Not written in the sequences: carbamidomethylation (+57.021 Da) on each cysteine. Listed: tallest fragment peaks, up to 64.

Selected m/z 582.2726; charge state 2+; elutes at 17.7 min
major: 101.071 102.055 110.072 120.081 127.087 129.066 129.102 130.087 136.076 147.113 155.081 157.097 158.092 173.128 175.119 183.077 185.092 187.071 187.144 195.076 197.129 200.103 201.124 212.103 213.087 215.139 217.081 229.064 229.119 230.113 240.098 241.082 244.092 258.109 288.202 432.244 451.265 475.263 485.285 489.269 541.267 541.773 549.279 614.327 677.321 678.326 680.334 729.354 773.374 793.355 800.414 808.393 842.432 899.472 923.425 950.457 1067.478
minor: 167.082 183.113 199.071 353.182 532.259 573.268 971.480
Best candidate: QELDENM(ox)IR (99%)
Modifications: oxidation on M7; Theoretical neutral mass: 1162.5288 Da; Precursor error: +1.6 ppm; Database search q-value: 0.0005; Source protein: Trigger factor C-terminal domain-containing protein (PTTT1_LOCUS6190, A0A8J9RZG7); Residues: 174-182; Organism: Phaeodactylum tricornutum; Precursor neutral mass: 1162.531 Da
Fragment annotation:
101.07 a1
102.06 immonium E
158.09 y1-NH3
175.12 y1
230.11 a2
240.10 b2-H2O
241.08 b2-NH3
258.11 b2
288.20 y2
353.18 b3-H2O
485.29 y4-CH4SO
532.26 y4-NH3
549.28 y4
573.27 precursor-H2O^2
614.33 y5-CH4SO
678.33 y5
729.35 y6-CH4SO
793.36 y6
971.48 y8-CH4SO

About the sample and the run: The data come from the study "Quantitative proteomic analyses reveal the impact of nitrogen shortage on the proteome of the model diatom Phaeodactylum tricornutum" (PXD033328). Biological source: Phaeodactylum tricornutum. The sample: strain: Pt1 CCMP2561; material: cells; time: 7 days. Digestion was done with trypsin. MS2 spectra: HCD, acquired on Q Exactive HF.